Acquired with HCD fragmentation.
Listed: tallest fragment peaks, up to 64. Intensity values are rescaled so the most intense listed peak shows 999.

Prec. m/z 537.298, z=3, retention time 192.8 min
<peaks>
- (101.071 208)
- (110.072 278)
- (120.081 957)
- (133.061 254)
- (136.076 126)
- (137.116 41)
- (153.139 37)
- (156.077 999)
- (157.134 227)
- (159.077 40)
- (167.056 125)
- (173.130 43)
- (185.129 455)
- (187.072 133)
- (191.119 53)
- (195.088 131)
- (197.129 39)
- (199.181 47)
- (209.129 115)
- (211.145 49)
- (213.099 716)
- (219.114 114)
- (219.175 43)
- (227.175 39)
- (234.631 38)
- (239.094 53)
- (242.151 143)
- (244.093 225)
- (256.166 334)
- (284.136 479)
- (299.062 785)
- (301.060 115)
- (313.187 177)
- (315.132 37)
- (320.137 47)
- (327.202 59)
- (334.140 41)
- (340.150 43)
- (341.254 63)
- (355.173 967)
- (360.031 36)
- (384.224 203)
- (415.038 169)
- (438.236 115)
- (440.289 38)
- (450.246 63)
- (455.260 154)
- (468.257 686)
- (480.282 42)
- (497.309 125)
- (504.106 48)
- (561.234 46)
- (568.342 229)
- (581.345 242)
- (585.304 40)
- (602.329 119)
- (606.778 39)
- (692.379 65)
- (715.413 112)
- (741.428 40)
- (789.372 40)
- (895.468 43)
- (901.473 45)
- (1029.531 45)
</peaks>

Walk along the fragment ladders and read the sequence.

Precursor m/z 537.298 at 3+ works out to 1608.872 Da neutral mass.

y series, reading in from the C-terminus, initial value water plus a proton (19.018):
y1 156.077: +137.059 = H
y2 213.099: +57.022 = G
y3 284.136: +71.037 = A
y4 355.173: +71.037 = A
y5 468.257: +113.084 = L/I
y6 581.345: +113.088 = L/I
y? 895.468: +314.123 = a gap (could be Q + W, in either order)
From the last y ion to the whole peptide (MH+): 714.41 = an open gap

b ladder, read from the N-terminal end, beginning with a proton (1.007):
b2 185.129: +184.122 = a gap (could be A + L/I, in either order)
b3 256.166: +71.037 = A
b5 497.309: +241.143 = a gap (could be L/I + Q, in either order)
b6 568.342: +71.033 = A
b7 715.413: +147.071 = F
b? 901.473: +186.060 = a gap (could be W, or A + D, or E + G, in either order)
b? 1029.531: +128.058 = Q

These steps get as far as <gap 184.122>A<gap 241.143>AF<gap 186.060>QLLAAGH, leaving the gaps open. Leu and Ile weigh the same, so both are written L.

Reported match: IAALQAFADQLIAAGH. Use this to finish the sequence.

184.122: IA, 184.121 by calculation
241.143: LQ, 241.143 by calculation
186.060: AD, 186.064 by calculation
Whole peptide: calculated 1608.862 Da, measured 1608.872.

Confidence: near certain
Ion assignments: 101.071 immonium Q, 110.072 immonium H, 120.081 immonium F, 156.077 y1, 157.134 a2, 159.077 internal AD-CO, 185.129 b2, 187.072 internal AD, 191.119 internal AF-CO, 195.088 y2-H2O, 199.181 internal LI-CO, 213.099 y2, 219.114 internal AF, 227.175 internal LI, 234.631 y5++, 242.151 internal LQ, 244.093 internal DQ, 256.166 b3, 284.136 y3, 313.187 internal ALQ, 315.132 internal ADQ, 334.140 internal FAD, 355.173 y4, 384.224 internal AALQ, 468.257 y5, 480.282 b5-NH3, 497.309 b5, 568.342 b6, 581.345 y6, 692.379 y7-NH3, 715.413 b7, 895.468 y9, 901.473 b9, 1029.531 b10